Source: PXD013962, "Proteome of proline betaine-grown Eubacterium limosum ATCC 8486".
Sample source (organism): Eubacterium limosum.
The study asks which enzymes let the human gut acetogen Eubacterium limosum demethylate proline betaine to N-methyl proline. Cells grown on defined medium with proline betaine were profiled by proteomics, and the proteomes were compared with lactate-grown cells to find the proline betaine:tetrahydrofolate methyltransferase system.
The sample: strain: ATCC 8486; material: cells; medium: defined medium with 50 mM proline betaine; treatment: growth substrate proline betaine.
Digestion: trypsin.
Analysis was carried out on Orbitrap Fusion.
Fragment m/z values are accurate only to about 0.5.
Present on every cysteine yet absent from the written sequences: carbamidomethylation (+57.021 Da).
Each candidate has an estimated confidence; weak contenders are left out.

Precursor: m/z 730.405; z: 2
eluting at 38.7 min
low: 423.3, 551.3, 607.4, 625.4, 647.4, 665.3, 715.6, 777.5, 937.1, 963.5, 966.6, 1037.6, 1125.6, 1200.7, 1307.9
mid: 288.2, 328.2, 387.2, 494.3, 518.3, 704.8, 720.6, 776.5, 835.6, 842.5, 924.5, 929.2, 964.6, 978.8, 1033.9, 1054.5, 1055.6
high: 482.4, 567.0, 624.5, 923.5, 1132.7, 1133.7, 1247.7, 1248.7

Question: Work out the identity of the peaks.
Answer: b3 (328.2), y3 (423.3), y4 (494.3), y9²⁺ (518.3), y10²⁺ (567.0), y11²⁺ (624.5), y6 (720.6), y7 (835.6), y8 (964.6), b9 (966.6), b10 (1037.6), y10 (1132.7), y10 isotope (1133.7), b11 (1200.7), y11 (1247.7), y11 isotope (1248.7)

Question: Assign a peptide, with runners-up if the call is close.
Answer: IVDPAEDILAYLK
Chance of being right: 99%
Also possible: nothing close

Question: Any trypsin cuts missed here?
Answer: No.

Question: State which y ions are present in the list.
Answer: y3, y4, y6, y7, y8, y9, y10 and y11.

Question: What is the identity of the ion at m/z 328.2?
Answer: The identity of the m/z 328.2 peak is b3: the first 3 residues (IVD), charge 1+.